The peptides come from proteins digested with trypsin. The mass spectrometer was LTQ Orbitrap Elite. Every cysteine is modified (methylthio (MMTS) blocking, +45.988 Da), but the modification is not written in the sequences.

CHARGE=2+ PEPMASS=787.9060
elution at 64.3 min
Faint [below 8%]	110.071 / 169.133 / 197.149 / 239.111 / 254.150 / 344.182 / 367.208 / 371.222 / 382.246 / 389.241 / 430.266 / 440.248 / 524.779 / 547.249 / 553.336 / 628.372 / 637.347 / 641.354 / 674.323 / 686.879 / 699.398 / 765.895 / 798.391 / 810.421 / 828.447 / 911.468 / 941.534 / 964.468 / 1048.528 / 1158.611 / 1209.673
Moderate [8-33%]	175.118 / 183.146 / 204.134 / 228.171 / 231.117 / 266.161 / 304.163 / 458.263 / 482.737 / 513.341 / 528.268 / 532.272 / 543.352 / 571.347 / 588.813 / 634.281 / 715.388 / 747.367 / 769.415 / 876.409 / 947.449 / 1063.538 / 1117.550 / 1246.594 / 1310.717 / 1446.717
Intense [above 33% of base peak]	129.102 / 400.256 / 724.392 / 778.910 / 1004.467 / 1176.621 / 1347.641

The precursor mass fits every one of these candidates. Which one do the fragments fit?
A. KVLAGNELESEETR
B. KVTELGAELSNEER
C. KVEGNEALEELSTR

KVTELGAELSNEER, listed as B. For the b and y ions, the match counts are 5 for A, 20 for B and 6 for C.

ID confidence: 99%
Assignments: 1004.467 (y9), 778.910 (parent-H2O++), 1347.641 (y12), 1117.550 (y10), 571.347 (b5), 228.171 (b2), 747.367 (y6), 947.449 (y8), 876.409 (y7), 1246.594 (y11), 1446.717 (y13), 304.163 (y2), 543.352 (a5), 634.281 (y5), 458.263 (b4), 175.118 (y1), 699.398 (b7), 828.447 (b8), 344.182 (int. TEL), 553.336 (b5-H2O), 628.372 (b6), 941.534 (b9), 440.248 (b4-H2O), 547.249 (y4), 430.266 (a4), 674.323 (y12++)